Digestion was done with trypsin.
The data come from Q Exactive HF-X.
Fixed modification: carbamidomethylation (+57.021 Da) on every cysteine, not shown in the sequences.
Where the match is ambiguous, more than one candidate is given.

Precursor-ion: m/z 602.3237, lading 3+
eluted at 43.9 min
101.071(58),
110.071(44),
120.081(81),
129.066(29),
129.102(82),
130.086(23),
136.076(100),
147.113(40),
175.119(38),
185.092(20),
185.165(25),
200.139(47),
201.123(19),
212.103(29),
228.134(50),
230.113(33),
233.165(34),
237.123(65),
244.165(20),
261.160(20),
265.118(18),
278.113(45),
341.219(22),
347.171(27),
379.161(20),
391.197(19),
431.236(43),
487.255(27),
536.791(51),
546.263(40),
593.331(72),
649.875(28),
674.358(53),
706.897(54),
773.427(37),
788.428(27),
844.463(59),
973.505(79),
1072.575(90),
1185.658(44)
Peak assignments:
m/z 175.12: y1 +R
m/z 431.24: y3 +QQ
m/z 546.26: y4 +D
m/z 674.36: y5 +K
m/z 773.43: y6 +V
m/z 844.46: y7 +A
m/z 973.51: y8 +E
m/z 487.26: y8++
m/z 1072.58: y9 +V
m/z 536.79: y9++
m/z 1185.66: y10 +I
m/z 593.33: y10++
m/z 649.88: y11++ +I
m/z 706.90: y12++ +N
m/z 788.43: y13++ +Y
m/z 129.07: b2 +GA
m/z 230.11: b3 +T
m/z 212.10: b3-H2O
m/z 101.07: a2
m/z 200.14: internal NI-CO
m/z 228.13: internal NI
m/z 237.12: internal TY-CO
m/z 265.12: internal TY
m/z 278.11: internal YN
m/z 341.22: internal NII
m/z 379.16: internal TYN
m/z 391.20: internal YNI
m/z 136.08: Y immonium
Top hit: GATYNIIVEAVKDQQR
How sure: firm
Alternative assignments: none close
Chemical formula: C78H129N23O26 | Calculated mass: 1803.9479 Da | Error: +0.8 ppm | Backbone bonds with an ion: 13 of 15 | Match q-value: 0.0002